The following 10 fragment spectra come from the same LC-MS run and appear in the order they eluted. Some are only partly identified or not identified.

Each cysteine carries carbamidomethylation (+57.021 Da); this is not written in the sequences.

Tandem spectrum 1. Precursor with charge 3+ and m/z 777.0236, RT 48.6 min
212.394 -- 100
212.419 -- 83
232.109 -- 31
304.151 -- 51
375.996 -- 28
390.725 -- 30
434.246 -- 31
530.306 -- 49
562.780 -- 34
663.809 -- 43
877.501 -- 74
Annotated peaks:
- y8, 877.501
- y5, 530.306
- y12++, 663.809
- y10++, 562.780
- a2, 232.109
- y7++, 390.725
Candidate: QMEK(+42.01)DETVSDCSPHIANIGR
Estimated probability: 70%
Close rivals: (+42.01)-QMEKDETVSDCSPHIANIGR, probability 20%
Precursor neutral mass: 2328.049 Da

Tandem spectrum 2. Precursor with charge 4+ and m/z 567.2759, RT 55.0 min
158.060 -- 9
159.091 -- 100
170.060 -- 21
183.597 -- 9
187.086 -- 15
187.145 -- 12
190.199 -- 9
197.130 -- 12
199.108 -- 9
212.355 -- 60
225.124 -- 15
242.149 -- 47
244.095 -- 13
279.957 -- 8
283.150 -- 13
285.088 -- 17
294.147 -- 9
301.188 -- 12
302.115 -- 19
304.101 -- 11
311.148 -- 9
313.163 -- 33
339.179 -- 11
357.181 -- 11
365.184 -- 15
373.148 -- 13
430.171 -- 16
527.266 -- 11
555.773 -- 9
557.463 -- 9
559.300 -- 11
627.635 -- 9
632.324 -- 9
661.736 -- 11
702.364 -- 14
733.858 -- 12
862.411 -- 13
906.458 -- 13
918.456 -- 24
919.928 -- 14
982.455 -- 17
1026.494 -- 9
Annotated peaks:
- imm W, 159.091
- b2, 242.149
- y9, 982.455
- internal WNE, 430.171
- b2-NH3, 225.124
- y3, 365.184
- y16++, 919.928
- internal WDA, 373.148
- y15++, 862.411
- y13++, 733.858
- y3-CH4SO, 301.188
- y2, 294.147
- y10++, 555.773
Candidate: AK(+42.01)WDAWNELKGTSKEDAM(+15.99)K
Estimated probability: 90%
Calculated monoisotopic mass: 2265.0736 Da
Intensity explained: 41%
Precursor neutral mass: 2265.074 Da
Stretches of unproven order: A1-K2, A5-W6, N7-L9, G11-D16, M18-K19

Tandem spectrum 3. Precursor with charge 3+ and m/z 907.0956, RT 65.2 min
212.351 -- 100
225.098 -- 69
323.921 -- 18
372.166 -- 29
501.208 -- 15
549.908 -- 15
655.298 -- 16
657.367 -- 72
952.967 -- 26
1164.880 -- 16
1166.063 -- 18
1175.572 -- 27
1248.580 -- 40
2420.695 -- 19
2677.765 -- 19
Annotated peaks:
- y5, 657.367
- b2, 225.098
- b3, 372.166
- y16++, 952.967
- b4, 501.208
Candidate: SHFEQWGTLTDCVVMRDPNTK(+42.01)R
Estimated probability: 60%
Precursor neutral mass: 2718.265 Da

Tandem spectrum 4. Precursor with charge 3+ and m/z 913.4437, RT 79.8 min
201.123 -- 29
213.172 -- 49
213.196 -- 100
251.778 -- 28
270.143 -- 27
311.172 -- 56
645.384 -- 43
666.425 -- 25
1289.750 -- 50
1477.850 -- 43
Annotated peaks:
- y11, 1289.750
- y11++, 645.384
- y13, 1477.850
- y6, 666.425
Candidate: EAGVEMGDEDDLSTPNEK(+42.01)LLGHLVK
Estimated probability: 60%
Precursor neutral mass: 2737.309 Da

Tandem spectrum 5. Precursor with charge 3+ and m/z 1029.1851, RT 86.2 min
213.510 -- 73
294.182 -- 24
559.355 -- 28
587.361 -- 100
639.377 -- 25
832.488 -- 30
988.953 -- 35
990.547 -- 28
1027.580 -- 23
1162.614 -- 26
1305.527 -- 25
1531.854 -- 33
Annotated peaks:
- y8, 832.488
- y10, 990.547
- y5, 559.355
- y12, 1162.614
- b6, 639.377
Candidate: NIGAK(+42.01)LVQDVANNTNEEAGDGTTTATVLAR
Estimated probability: 55%
Precursor neutral mass: 3084.533 Da

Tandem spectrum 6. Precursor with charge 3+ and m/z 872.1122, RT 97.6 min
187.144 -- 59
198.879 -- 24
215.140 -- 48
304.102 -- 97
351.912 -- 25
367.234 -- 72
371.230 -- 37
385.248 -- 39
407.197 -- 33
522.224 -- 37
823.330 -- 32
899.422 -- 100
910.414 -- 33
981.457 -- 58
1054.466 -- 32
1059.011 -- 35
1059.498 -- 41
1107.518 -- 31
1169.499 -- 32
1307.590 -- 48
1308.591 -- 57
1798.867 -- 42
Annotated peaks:
- b4-H2O, 367.234
- y11 iso1, 1308.591
- y11, 1307.590
- b4, 385.248
- internal GIVT, 371.230
- y4, 522.224
- y17++, 1059.011
- y3, 407.197
- y6, 823.330
Candidate: GILTLK(+42.01)YPIEHGIVTNWDDMEK
Estimated probability: 90%
Calculated monoisotopic mass: 2613.3149 Da
Intensity explained: 39%
Precursor neutral mass: 2613.315 Da
Stretches of unproven order: G1-T4, K6-H11, G12-N16, W17-D18, M20-K22

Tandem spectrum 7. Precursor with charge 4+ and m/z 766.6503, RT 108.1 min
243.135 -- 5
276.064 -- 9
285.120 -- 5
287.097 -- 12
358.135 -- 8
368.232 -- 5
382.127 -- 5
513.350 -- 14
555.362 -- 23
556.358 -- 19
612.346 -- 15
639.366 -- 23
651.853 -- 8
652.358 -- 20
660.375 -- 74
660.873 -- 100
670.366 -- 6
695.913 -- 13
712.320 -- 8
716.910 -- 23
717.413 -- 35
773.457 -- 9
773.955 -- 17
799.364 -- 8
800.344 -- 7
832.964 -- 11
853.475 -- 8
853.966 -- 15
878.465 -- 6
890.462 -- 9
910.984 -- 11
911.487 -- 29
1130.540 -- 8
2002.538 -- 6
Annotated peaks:
- y11++ iso1, 660.873
- y11++, 660.375
- y12++ iso1, 717.413
- y12++, 716.910
- y4, 555.362
- b3, 287.097
- y15++, 910.984
- y13++, 773.457
- b9-H2O, 799.364
- y14++, 853.475
- y11-NH3++, 651.853
- b12, 1130.540
- b4, 358.135
- b9-NH3, 800.344
- y3-NH3, 368.232
Candidate: DGNASGTTLLEALDCILPPTRPTDK(+42.01)PLR
Estimated probability: 90%
Calculated monoisotopic mass: 3062.5706 Da
Intensity explained: 59%
Precursor neutral mass: 3062.572 Da
Stretches of unproven order: D1-N3, S5-A12, P18-D24, K25-R28

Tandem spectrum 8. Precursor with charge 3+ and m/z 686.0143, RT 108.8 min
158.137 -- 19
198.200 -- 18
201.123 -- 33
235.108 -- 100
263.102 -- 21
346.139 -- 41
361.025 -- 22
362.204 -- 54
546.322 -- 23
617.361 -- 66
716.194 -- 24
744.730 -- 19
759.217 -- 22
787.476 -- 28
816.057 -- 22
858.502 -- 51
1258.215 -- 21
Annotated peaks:
- a2, 235.108
- y7, 617.361
- y4, 362.204
- y9, 858.502
- b3-H2O, 346.139
- internal LS, 201.123
- y8, 787.476
- y6, 546.322
- b2, 263.102
Candidate: DFTATDLSEFAAK(+42.01)AALSAGK
Estimated probability: 90%
Calculated monoisotopic mass: 2055.0161 Da
Intensity explained: 71%
Precursor neutral mass: 2055.021 Da
Stretches of unproven order: D1-F2, T3-A11, A15-L16, S17-K20

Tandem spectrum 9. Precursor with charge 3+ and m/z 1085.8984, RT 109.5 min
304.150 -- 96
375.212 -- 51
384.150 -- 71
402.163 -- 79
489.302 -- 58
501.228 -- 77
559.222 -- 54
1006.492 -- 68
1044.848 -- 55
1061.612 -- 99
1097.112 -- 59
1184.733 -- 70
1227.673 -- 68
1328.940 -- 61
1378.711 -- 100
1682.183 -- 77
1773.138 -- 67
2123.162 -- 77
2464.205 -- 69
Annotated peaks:
- y19++, 1061.612
- b4, 402.163
- b5, 501.228
- b4-H2O, 384.150
- y11, 1184.733
- y23++, 1227.673
- y20++, 1097.112
- y5, 489.302
Candidate: DATNVGDEGGFAPNILENKEGLELLK(+42.01)TAIGK
Estimated probability: 35%
Close rivals: DATNVGDEGGFAPNILENK(+42.01)EGLELLKTAIGK, probability 25%
Precursor neutral mass: 3254.673 Da

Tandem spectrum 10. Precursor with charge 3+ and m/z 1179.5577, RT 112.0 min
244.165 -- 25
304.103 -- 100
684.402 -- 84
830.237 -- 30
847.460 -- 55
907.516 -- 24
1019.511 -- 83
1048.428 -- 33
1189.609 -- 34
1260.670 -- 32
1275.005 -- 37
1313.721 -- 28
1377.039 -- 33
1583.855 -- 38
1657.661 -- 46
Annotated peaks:
- y6, 684.402
- y9, 1019.511
- y7, 847.460
- y10, 1189.609
- y11, 1260.670
Candidate: AEGSDVANAVLDGADCIMLSGETAK(+42.01)GDYPLEAVR
Estimated probability: 60%
Precursor neutral mass: 3535.651 Da

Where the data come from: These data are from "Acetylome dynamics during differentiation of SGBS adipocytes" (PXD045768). Source organism: Homo sapiens. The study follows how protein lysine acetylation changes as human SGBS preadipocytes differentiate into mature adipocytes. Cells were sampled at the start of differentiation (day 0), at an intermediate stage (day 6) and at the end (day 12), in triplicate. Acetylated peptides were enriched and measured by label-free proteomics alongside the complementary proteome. The sample: strain: SGBS; material: differentiating adipocytes (cells); treatment: adipogenic differentiation; extract: acetyl-lysine immunoaffinity enriched peptides. Cleavage enzyme: trypsin. The data come from Q Exactive HF.